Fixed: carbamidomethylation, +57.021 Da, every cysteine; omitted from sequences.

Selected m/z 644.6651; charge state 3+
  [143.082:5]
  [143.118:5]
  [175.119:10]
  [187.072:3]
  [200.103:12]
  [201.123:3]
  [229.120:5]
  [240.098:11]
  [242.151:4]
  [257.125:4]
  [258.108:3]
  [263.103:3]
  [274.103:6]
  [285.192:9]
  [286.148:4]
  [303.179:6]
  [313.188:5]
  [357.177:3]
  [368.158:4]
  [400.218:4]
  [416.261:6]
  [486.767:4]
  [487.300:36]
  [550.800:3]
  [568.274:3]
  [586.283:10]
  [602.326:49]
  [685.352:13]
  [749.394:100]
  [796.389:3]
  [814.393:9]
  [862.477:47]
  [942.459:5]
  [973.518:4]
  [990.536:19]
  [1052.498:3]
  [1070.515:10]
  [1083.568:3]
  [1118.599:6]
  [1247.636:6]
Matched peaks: y6 749.394, y5 602.326, y7 862.477, y4 487.300, y8 990.536, b8 685.352, b3 200.103, int EQ-H2O 240.098, b11 1070.515, b7 586.283, y1 175.119, b9 814.393, a4 285.192, y10 1247.636, int SGE 274.103, y2 303.179, y3 416.261, y9 1118.599, b4 313.188, b2 143.082, b10 942.459, int EV 229.120, y2-NH3 286.148, int QL 242.151, int QQ 257.125, b5 400.218, y8-NH3 973.518, y8-H2O²⁺ 486.767, int EQ 258.108, int GE 187.072, b11-H2O 1052.498, int VEQ 357.177, int FD 263.103, int LS 201.123, y9-H2O²⁺ 550.800, b9-H2O 796.389, b7-H2O 568.274
Best match: AAGLSGEVEQQLFDALQR
Match confidence: secure
PTMs: none
Molecular formula: C83H134N24O29
Theoretical neutral mass: 1930.9749 Da
Intensity explained: 98%
Bonds covered: 15 of 17
Protein: ATP phosphoribosyltransferase regulatory subunit (hisZ, Q9HUM5)
Residues the ladder does not order: G6-E7

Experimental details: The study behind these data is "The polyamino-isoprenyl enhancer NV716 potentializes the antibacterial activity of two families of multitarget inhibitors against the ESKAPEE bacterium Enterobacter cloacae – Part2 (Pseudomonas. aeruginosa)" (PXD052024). Organism(s): Pseudomonas aeruginosa BWHPSA046. Experimental condition: strain: PAO1; material: total cell lysate; extract: streptavidin enrichment of desthiobiotin-clicked proteins. The peptides come from proteins digested with trypsin. Note that the instrument was Q Exactive Plus. Peaks come from MaxQuant's processed lists, in which most multiply charged fragments are given as 1+.